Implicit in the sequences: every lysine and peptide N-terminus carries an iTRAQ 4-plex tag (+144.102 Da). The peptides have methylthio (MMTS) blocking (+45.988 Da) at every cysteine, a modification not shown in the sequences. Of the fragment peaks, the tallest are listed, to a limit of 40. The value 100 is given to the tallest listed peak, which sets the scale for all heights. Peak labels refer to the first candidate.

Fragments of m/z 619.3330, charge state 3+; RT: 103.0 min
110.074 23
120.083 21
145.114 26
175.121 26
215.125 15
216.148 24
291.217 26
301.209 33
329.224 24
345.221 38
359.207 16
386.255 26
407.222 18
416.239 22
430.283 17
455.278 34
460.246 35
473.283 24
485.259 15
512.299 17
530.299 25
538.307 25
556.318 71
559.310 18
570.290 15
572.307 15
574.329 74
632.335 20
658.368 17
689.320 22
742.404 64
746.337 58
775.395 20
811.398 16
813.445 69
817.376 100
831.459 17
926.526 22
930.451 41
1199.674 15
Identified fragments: 175.121 [y1] | 216.148 [b1] | 329.224 [b2] | 345.221 [y3] | 386.255 [b3] | 455.278 [b4-H2O] | 460.246 [y4] | 473.283 [b4] | 556.318 [b5-H2O] | 574.329 [b5] | 689.320 [y6] | 742.404 [b7] | 746.337 [y7] | 813.445 [b8] | 817.376 [y8] | 926.526 [b9] | 930.451 [y9]
Best candidate: AIGSTPAALIAGNDDLGR
Conf.: high, 99%
Mods: only the fixed ones; Monoisotopic mass: 1854.9921 Da; Precursor error: -8.0 ppm; Cleavages seen: 14 of 17; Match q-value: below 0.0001; Protein: Outer-membrane lipoprotein carrier protein (lolA, B7J4C6); Position in protein: 128-145; Species: Acidithiobacillus ferrooxidans; Observed mass: 1854.977 Da

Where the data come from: The sample was sourced from Acidithiobacillus ferrooxidans ATCC 53993. The sample: strain: ATCC 53993; material: cells; itraq mix: control (114), adapted to 100 mM CdSO4 (115), 60 min shock in 75 mM CdSO4 (116). Protease used: trypsin. Data acquired on TripleTOF 5600.